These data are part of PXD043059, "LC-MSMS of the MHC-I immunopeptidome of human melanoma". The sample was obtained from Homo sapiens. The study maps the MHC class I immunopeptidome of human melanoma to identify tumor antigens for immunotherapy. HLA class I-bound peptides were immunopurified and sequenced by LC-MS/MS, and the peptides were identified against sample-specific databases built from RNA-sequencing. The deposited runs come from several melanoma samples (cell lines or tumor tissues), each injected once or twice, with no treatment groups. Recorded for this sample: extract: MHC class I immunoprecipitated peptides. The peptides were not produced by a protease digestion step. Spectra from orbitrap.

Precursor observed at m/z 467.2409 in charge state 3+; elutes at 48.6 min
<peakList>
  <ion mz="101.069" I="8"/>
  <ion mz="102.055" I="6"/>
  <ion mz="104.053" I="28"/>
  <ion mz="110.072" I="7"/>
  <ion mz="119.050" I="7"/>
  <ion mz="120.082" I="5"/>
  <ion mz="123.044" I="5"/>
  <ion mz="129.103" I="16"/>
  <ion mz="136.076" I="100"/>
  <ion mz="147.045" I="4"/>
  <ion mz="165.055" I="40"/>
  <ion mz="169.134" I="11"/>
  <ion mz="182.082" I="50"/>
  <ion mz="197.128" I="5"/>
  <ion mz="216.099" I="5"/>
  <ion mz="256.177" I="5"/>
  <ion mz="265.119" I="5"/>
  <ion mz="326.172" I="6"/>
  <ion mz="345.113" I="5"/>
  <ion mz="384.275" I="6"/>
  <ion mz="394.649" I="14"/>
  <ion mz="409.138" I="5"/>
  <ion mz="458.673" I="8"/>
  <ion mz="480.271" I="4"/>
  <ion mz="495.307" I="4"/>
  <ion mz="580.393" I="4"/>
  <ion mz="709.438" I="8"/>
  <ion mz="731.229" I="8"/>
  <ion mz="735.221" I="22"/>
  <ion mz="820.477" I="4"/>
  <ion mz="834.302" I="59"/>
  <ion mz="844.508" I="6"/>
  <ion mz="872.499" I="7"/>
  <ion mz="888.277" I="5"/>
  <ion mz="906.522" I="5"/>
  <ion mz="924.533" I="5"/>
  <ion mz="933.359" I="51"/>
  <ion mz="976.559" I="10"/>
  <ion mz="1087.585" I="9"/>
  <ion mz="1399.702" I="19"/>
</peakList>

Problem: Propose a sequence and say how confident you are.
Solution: RVKPVEYSQMY (0.99)

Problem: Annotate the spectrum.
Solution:
102.055 → immonium E
104.053 → immonium M
136.076 → immonium Y
182.082 → y1
256.177 → b2
326.172 → internal PVE
384.275 → b3
480.271 → b8 2+
580.393 → b5
709.438 → b6
844.508 → a7
872.499 → b7
1087.585 → b9
1399.702 → p

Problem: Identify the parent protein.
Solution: tRNA selenocysteine 1-associated protein 1 (TRNAU1AP, Q9NX07), residues 179 to 189.

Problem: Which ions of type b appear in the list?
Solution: b2, b3, b5, b6, b7, b8 and b9.

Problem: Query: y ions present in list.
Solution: y1.